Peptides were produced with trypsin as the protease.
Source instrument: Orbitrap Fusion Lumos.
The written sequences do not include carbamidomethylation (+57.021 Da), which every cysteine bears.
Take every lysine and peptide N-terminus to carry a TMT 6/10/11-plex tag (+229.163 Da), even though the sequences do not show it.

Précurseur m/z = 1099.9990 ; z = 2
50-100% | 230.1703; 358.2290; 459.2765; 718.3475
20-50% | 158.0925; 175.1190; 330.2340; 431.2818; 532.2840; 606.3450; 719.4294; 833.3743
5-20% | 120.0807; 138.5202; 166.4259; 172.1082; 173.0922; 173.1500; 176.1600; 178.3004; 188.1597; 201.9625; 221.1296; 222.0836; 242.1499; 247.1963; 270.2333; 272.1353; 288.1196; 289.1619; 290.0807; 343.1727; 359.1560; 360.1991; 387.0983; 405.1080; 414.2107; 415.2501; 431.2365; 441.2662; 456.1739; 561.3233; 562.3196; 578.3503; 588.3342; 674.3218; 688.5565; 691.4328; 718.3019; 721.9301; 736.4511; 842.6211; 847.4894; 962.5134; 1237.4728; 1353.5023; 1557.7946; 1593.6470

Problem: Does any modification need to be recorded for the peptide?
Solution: No.

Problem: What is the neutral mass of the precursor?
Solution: Take the m/z, subtract 1.00728, multiply what remains by 2, and you get 2197.983 Da.

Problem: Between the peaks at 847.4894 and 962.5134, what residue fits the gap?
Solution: The spacing of 115.0240 matches aspartate (D), whose residue mass is 115.0269.

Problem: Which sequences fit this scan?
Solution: QTFLQDCEDDGETAAGGR (confidence 99%)

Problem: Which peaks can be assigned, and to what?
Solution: 175.12: y1 | 289.16: y3 | 360.20: y4 | 431.24: y5 | 532.28: y6 | 718.35: y8 | 833.37: y9 | 1237.47: y12 | 1593.65: y15 | 358.23: b1 | 459.28: b2 | 606.35: b3 | 719.43: b4 | 847.49: b5 | 962.51: b6 | 158.09: y1-NH3 | 272.14: y3-NH3 | 343.17: y4-NH3 | 414.21: y5-NH3 | 441.27: b2-H2O | 588.33: b3-H2O | 330.23: a1 | 431.28: a2 | 578.35: a3 | 691.43: a4 | 173.09: internal TA | 242.15: internal LQ | 288.12: internal GET | 290.08: internal CE | 359.16: internal GETA | 387.10: internal DCE-H2O | 405.11: internal DCE | 120.08: immonium F | 230.17: intact tag

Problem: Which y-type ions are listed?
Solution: y1, y3, y4, y5, y6, y8, y9, y12 and y15.

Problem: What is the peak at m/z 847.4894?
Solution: m/z 847.4894 = b5; the first 5 residues (QTFLQ), charge 1+.

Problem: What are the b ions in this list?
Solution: b1, b2, b3, b4, b5 and b6.

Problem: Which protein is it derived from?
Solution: Protein IMPACT (Impact, O55091), residues 229 to 246.